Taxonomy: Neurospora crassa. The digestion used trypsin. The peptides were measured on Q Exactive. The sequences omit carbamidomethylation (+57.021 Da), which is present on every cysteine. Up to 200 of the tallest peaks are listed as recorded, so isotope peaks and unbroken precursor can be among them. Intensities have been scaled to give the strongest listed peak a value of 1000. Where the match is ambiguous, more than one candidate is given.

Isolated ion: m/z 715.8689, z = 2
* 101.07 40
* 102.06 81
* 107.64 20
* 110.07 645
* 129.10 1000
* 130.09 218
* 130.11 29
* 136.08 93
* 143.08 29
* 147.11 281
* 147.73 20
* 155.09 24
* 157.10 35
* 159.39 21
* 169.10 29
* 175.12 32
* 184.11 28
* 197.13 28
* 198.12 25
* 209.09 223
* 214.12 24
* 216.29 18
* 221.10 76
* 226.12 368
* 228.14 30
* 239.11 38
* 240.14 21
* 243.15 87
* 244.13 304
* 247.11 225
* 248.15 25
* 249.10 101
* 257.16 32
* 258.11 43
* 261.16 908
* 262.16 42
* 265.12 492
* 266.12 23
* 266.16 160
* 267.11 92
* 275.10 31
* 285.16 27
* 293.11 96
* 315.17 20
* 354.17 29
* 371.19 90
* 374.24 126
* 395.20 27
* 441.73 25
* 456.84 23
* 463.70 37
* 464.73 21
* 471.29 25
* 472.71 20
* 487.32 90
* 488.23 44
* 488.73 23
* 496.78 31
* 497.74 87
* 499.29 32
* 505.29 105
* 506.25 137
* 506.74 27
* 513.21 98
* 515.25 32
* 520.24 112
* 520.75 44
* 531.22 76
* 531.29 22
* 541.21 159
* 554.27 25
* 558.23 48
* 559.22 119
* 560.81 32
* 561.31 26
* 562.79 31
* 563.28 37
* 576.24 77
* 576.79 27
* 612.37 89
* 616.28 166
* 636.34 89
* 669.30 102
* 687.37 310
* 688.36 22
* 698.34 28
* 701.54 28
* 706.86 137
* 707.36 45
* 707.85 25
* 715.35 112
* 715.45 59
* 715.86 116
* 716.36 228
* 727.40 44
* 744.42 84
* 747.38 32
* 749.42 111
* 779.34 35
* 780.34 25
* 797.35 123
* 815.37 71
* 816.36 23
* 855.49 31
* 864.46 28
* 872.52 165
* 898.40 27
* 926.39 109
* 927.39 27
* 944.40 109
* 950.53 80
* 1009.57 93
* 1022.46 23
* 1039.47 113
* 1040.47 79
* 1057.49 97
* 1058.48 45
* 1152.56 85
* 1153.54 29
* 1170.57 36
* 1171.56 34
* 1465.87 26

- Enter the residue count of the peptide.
  Its length is 11 residues.

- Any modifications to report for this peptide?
  No modification to report.

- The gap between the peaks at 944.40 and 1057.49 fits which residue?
  Subtraction gives 113.09, which matches the residue mass of leucine or isoleucine (L/I) (113.08).

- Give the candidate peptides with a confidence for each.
  EYEHKQELINK - 99%

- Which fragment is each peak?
  101.07 -> imm. Q; 102.06 -> a1; 110.07 -> imm. H; 129.10 -> y1-H2O; 130.09 -> y1-NH3; 130.11 -> y1-H2O M+1; 136.08 -> imm. Y; 147.11 -> y1; 228.14 -> int. IN; 239.11 -> int. EH-CO; 243.15 -> y2-H2O; 244.13 -> y2-NH3; 249.10 -> int. EH-H2O; 257.16 -> int. KQ; 258.11 -> int. QE; 261.16 -> y2; 262.16 -> y2 M+1; 265.12 -> a2; 266.12 -> a2 M+1; 266.16 -> int. HK; 267.11 -> int. EH; 275.10 -> b2-H2O; 293.11 -> b2; 371.19 -> int. QEL; 374.24 -> y3; 395.20 -> int. EHK; 463.70 -> b7-H2O^2; 472.71 -> b7^2; 487.32 -> y4; 496.78 -> y8-NH3^2; 499.29 -> int. KQEL; 505.29 -> y8^2; 520.24 -> b8-H2O^2; 520.75 -> b8-H2O^2 M+1; 531.22 -> a4; 541.21 -> b4-H2O; 559.22 -> b4; 560.81 -> y9-H2O^2; 561.31 -> y9-H2O^2 M+1; 576.79 -> b9-H2O^2; 669.30 -> b5-H2O; 706.86 -> prec-H2O^2; 707.36 -> prec-H2O^2 M+1; 715.86 -> prec^2; 727.40 -> y6-NH3; 744.42 -> y6; 797.35 -> b6-H2O; 815.37 -> b6; 855.49 -> y7-NH3; 872.52 -> y7; 926.39 -> b7-H2O; 927.39 -> b7-H2O M+1; 944.40 -> b7; 1009.57 -> y8; 1039.47 -> b8-H2O; 1040.47 -> b8-H2O M+1; 1057.49 -> b8; 1152.56 -> b9-H2O; 1153.54 -> b9-NH3; 1170.57 -> b9; 1171.56 -> b9 M+1